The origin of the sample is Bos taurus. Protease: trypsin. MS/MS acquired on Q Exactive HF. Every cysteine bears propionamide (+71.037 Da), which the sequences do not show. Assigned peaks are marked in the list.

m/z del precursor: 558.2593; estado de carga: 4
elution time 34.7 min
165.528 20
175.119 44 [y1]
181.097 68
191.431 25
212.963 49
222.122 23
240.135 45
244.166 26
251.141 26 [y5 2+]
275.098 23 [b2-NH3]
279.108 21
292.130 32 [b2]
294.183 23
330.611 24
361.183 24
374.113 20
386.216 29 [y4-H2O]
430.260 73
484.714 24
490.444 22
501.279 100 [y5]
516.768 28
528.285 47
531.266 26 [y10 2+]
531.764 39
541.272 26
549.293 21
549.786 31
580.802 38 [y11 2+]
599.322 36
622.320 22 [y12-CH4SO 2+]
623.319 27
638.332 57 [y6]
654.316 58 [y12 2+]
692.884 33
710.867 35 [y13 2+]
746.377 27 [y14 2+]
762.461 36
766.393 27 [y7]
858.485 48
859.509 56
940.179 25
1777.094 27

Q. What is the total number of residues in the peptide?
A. Residue count: 20.

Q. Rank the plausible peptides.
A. YQGTDCALM(+15.99)VSAHQHPASAR
Match confidence: 99%
Alternatives: none found

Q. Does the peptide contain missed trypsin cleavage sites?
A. No.

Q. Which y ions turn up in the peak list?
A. y1, y5, y6, y7, y10, y11, y12, y13 and y14.

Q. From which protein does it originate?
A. 5-oxoprolinase (OPLAH, Q75WB5), residues 582 to 601.